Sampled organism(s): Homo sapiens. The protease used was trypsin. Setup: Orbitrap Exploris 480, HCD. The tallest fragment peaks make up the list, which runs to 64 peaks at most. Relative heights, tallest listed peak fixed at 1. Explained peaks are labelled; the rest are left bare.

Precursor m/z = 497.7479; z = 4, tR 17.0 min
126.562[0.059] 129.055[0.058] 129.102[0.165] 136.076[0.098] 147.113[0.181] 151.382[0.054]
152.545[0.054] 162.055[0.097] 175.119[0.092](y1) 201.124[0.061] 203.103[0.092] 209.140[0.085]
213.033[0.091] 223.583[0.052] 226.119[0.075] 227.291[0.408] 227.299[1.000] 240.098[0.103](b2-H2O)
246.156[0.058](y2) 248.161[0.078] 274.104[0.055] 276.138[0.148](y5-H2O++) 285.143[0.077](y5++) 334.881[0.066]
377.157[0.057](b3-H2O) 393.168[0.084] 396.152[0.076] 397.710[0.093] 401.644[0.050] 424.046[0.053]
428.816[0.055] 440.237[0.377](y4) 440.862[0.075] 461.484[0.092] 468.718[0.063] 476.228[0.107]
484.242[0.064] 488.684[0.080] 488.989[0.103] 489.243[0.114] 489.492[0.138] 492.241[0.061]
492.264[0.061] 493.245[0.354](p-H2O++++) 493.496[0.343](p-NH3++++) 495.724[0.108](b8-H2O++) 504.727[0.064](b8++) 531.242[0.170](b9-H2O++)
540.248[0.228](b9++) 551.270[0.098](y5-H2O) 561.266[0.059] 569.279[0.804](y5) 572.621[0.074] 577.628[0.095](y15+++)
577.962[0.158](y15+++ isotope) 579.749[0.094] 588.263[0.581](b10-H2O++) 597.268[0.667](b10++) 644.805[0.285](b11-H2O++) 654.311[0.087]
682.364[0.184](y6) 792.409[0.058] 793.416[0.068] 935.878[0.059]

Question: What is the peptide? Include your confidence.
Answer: EQHEQREAANLLEGHAR (prob. 99%)

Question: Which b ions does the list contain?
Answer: b8, b9 and b10.

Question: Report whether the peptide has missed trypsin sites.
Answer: 1; cleavage was missed after R6.

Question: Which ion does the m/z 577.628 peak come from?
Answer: m/z 577.628: y15+++, the last 15 residues (HEQREAANLLEGHAR), charge 3+.

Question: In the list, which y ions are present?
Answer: y1, y2, y4, y5, y6 and y15.